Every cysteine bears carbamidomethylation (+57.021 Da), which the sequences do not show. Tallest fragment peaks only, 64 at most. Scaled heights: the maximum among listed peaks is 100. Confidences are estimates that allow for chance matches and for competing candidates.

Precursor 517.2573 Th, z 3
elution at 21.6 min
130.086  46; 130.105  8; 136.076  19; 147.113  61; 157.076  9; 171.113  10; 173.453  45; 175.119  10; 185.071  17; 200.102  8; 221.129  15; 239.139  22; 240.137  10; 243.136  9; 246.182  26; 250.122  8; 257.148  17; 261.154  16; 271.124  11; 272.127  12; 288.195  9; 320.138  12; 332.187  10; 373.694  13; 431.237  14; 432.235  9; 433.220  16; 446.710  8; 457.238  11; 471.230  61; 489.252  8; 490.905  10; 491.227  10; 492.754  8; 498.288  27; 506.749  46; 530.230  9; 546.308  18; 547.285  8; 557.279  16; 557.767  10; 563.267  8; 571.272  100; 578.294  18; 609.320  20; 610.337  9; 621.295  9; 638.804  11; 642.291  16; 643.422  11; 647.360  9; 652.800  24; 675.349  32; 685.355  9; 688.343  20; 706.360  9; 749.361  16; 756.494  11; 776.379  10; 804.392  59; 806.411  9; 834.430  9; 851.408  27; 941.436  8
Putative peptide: REFIEEHAEYVK
Confidence in the match: fairly confident, 90%
Mods: none
Chemical formula: C70H104N18O22
Calculated mass: 1548.7573 Da
Error: -4.6 ppm
Intensity explained: 49%
Backbone bonds with an ion: 9 of 11
Source protein: DNA gyrase subunit B (gyrB, D5RE78)
Protein's organism: Fusobacterium nucleatum
Observed mass: 1548.750 Da
Marked peaks: 130.09 (y1-NH3+) | 136.08 (imm(Y)) | 147.11 (y1+) | 243.14 (internal IE) | 246.18 (y2+) | 373.69 (y6++) | 433.22 (b3+) | 471.23 (b7++) | 506.75 (b8++) | 546.31 (b4+) | 571.27 (b9++) | 609.32 (y5+) | 652.80 (b10++) | 675.35 (b5+) | 688.34 (y11-H2O++) | 804.39 (b6+) | 941.44 (b7+)

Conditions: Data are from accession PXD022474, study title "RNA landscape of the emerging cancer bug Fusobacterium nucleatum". Sample organism: Fusobacterium nucleatum subsp. nucleatum ATCC 23726. Sample details: strain: ATCC 23726. Digestion protease: trypsin. Instrument = Orbitrap Fusion; fragmentation = HCD.